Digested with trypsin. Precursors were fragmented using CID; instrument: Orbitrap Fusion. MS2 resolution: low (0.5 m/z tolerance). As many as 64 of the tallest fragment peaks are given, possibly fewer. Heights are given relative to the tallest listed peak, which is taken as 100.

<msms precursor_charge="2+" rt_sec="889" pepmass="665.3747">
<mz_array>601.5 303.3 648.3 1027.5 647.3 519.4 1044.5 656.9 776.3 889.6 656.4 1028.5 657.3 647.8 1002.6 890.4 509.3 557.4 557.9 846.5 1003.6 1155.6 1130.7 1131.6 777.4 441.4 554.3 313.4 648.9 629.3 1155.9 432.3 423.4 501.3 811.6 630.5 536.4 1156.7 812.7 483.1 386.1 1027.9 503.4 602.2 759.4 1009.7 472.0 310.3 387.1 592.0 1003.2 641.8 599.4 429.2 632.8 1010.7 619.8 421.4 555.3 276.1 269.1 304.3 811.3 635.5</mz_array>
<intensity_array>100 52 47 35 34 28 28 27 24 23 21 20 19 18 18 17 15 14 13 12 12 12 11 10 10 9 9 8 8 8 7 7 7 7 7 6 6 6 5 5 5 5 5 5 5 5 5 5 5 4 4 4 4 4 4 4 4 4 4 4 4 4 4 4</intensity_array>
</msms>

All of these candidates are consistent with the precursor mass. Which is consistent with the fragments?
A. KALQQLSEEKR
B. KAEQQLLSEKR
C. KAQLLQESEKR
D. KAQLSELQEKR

C, i.e. KAQLLQESEKR.

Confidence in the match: 0.99
Assigned peaks:
303.3  y2+
310.3  b3-H2O+
423.4  b4-H2O+
432.3  y3+
441.4  b4+
501.3  y4-H2O+
519.4  y4+
536.4  b5-H2O+
554.3  b5+
601.5  y10++
648.3  y5+
656.4  precursor-H2O++
759.4  y6-NH3+
776.3  y6+
777.4  y6+ isotope
811.6  b7+
889.6  y7+
1002.6  y8+
1009.7  b9-H2O+
1027.5  b9+
1130.7  y9+
1155.6  b10+